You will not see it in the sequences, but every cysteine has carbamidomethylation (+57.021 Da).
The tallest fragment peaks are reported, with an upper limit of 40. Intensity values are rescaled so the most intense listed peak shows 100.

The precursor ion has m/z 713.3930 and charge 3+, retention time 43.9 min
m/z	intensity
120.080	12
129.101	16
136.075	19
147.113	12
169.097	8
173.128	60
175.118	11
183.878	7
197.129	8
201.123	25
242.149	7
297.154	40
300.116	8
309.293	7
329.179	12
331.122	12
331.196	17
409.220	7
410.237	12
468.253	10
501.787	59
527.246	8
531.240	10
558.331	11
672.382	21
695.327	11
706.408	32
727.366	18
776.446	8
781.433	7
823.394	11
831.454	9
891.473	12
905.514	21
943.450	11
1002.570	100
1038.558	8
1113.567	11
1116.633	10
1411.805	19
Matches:
1. SLQSDPVPAQLPPNLIHPSK: 99%
PTMs: none; Molecular formula: C96H156N26O29; Intensity explained: 76%; Bond coverage: 10 of 19; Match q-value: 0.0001; Protein: EHS-1 (ehs-1, Q9BIF4)
Peak identities:
y1-H2O	129.101
y1	147.113
int PA	169.097
a2	173.128
int PV	197.129
b2	201.123
int LQ	242.149
int PAQ	297.154
int SDP	300.116
b3	329.179
int QSD	331.122
y3	331.196
int PAQL	410.237
y4	468.253
y9^2	501.787
b5	531.240
y10^2	558.331
int PPNLIH	672.382
y13^2	706.408
b7	727.366
y8	905.514
y9	1002.570
y13	1411.805

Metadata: Derived from Caenorhabditis elegans. Experimental condition: material: embryos; treatment: heat stress (26 °C); extract: GFP-Trap immunoprecipitation. Proteins were digested with trypsin. Instrument used: Orbitrap Exploris 480. Fragmentation used: HCD.